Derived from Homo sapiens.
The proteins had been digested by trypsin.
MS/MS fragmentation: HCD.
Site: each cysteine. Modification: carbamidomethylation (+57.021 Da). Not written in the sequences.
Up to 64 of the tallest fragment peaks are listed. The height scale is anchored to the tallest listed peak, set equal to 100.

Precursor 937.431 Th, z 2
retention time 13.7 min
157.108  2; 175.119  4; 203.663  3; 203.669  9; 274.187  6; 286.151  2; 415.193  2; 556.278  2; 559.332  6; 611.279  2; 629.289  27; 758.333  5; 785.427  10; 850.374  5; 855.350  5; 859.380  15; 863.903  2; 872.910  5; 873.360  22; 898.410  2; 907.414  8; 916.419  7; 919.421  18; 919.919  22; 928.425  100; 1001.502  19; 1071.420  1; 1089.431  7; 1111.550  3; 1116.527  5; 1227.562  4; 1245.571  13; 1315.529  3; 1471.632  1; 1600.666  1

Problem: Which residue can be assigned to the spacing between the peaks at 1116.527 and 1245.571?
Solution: The match is glutamate (E): gap 129.044, residue mass 129.043.

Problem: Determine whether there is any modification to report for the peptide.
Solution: No, there is none to report.

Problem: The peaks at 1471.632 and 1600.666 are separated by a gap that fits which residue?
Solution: The residue matching the gap of 129.034 is glutamate (E), residue mass 129.043.

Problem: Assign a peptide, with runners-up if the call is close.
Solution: EREVDEDSEPEREVR - 99%

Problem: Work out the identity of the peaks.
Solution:
175.119  y1+
274.187  y2+
559.332  y4+
785.427  y6+
1001.502  y8+
1116.527  y9+
1245.571  y10+
872.910  y14++
286.151  b2+
415.193  b3+
629.289  b5+
758.333  b6+
873.360  b7+
1089.431  b9+
1315.529  b11+
1471.632  b12+
1600.666  b13+
850.374  b14++
157.108  y1-H2O+
1227.562  y10-H2O+
863.903  y14-H2O++
611.279  b5-H2O+
855.350  b7-H2O+
1071.420  b9-H2O+
928.425  precursor-H2O++

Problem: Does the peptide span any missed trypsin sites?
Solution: Yes: after R2 and R12 (2 in all).

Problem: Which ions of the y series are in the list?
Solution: y1, y2, y4, y6, y8, y9, y10 and y14.